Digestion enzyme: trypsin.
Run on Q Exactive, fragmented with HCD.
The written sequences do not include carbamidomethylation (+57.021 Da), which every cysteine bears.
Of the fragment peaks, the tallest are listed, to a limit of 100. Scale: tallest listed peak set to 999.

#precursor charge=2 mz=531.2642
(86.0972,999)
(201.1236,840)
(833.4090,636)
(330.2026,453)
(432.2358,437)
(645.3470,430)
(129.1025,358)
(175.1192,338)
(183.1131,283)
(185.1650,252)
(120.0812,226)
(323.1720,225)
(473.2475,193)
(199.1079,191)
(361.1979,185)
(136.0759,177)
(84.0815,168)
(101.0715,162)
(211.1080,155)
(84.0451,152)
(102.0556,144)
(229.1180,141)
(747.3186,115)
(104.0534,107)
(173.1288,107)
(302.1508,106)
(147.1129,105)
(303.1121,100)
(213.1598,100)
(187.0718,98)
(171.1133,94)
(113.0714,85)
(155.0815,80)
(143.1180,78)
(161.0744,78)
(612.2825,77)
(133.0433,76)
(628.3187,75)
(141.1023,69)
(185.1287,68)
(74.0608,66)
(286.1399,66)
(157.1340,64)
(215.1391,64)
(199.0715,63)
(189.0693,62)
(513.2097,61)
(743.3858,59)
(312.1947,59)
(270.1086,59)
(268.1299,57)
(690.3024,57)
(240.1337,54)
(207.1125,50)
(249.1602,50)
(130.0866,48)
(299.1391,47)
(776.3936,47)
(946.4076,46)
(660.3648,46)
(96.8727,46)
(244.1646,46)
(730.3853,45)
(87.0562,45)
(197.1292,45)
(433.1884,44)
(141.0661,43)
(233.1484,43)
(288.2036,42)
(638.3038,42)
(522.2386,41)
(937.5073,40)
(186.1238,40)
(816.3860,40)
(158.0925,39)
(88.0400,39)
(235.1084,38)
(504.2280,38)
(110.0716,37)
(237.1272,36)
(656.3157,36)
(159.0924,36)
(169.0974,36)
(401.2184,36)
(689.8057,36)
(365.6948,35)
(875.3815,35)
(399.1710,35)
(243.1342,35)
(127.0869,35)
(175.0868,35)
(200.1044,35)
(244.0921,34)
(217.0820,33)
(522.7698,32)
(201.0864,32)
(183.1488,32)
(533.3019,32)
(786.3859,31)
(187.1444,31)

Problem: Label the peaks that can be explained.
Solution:
175.1192,y1+ +R
361.1979,y2+ +W
432.2358,y3+ +A
645.3470,y5+ +NV
776.3936,y6+ +M
833.4090,y7+ +G
229.1180,b2+ +EV
286.1399,b3+ +G
158.0925,y1-NH3+
628.3187,y5-NH3+
816.3860,y7-NH3+
211.1080,b2-H2O+
268.1299,b3-H2O+
399.1710,b4-H2O+
513.2097,b5-H2O+
612.2825,b6-H2O+
102.0556,a1+
201.1236,a2+
303.1121,internal-GMN
84.0451,imm E-H2O
87.0562,imm N
104.0534,imm M
159.0924,imm W

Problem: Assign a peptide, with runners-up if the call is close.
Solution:
1. EVGMNVAWR (firm)